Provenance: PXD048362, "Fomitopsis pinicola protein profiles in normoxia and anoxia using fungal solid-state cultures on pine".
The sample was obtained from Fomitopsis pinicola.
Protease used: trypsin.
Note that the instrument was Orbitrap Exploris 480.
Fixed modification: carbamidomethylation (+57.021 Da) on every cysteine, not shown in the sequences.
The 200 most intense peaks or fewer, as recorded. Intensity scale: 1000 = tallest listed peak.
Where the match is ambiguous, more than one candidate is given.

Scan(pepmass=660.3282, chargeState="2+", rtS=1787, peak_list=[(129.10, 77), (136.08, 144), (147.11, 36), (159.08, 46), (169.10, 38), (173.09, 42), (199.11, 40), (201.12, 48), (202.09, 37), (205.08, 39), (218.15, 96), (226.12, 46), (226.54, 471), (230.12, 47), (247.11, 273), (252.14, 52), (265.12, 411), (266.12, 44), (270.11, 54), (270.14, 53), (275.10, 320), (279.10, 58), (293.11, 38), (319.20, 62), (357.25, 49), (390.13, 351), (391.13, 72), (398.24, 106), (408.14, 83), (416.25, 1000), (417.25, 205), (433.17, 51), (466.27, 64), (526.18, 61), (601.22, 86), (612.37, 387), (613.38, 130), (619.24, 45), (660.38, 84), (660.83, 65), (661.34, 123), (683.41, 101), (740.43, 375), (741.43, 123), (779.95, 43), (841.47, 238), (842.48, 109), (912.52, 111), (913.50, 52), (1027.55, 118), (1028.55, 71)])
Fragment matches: y1-H2O (129.10), Imm-Y (136.08), y1 (147.11), internal TG (159.08), internal AP (169.10), internal AT (173.09), internal PT (199.11), y2-NH3 (201.12), y2 (218.15), internal GAP (226.12), internal ATG (230.12), internal PTA-H2O (252.14), a2 (265.12), a2 M+1 (266.12), internal PTA (270.14), b2-H2O (275.10), internal YD (279.10), b2 (293.11), y3 (319.20), b3-H2O (390.13), b3-H2O M+1 (391.13), y4-H2O (398.24), b3 (408.14), y4 (416.25), y4 M+1 (417.25), internal PVPTA (466.27), y6 (612.37), y6 M+1 (613.38), b6-H2O (619.24), y7 (683.41), y8 (740.43), y8 M+1 (741.43), y9 (841.47), y9 M+1 (842.48), y10 (912.52), y11 (1027.55), y11 M+1 (1028.55)
Best hit: EYDATGAPVPTAK
Chance of being right: 0.99
Modified residues: none | Chemical formula: C58H90N14O21 | Calculated monoisotopic mass: 1318.6405 Da | Mass error: +1.0 ppm | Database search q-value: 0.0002 | Observed mass: 1318.642 Da